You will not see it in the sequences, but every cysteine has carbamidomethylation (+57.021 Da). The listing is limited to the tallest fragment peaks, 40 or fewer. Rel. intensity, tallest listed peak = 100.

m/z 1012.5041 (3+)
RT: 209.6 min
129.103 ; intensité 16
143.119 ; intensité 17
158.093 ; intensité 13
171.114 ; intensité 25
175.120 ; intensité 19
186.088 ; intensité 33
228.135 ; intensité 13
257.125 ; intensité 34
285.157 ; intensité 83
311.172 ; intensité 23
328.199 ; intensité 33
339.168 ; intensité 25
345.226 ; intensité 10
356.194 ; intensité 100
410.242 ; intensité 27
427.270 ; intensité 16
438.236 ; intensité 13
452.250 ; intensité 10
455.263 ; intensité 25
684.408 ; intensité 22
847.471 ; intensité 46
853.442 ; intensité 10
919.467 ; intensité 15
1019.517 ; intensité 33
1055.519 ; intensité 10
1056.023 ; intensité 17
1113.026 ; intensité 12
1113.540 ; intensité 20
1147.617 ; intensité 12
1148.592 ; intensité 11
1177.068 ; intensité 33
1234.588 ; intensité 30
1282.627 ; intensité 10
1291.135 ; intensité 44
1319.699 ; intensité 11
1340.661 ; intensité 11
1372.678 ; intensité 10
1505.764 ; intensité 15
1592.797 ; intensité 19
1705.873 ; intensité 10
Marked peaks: 356.194 b4; 285.157 b3; 847.471 y7; 1291.135 y24(2+); 257.125 ANA internal; 1177.068 y22(2+); 186.088 AN internal; 328.199 y3-NH3; 1019.517 y9; 1234.588 y23(2+); 455.263 b5; 171.114 b2; 339.168 b4-NH3; 684.408 y6; 175.120 y1; 1592.797 y15; 1056.023 y19(2+) M+1; 143.119 a2; 427.270 a5; 1505.764 y14; 158.093 y1-NH3; 438.236 b5-NH3; 1147.617 y10; 1319.699 y12; 1340.661 y25(2+); 853.442 y16(2+); 1055.519 y19(2+); 345.226 y3; 1705.873 y16
Candidate peptides:
- VANAVLDGADCIMLSGETAKGDYPLEAVR	high
PTMs: only the fixed ones
Molecular formula: C129H211N35O45S2
Protein: Pyruvate kinase PKM (PKM, P14618)
Protein positions: 348-376

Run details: Species of origin: Homo sapiens. The data were collected using HCD fragmentation.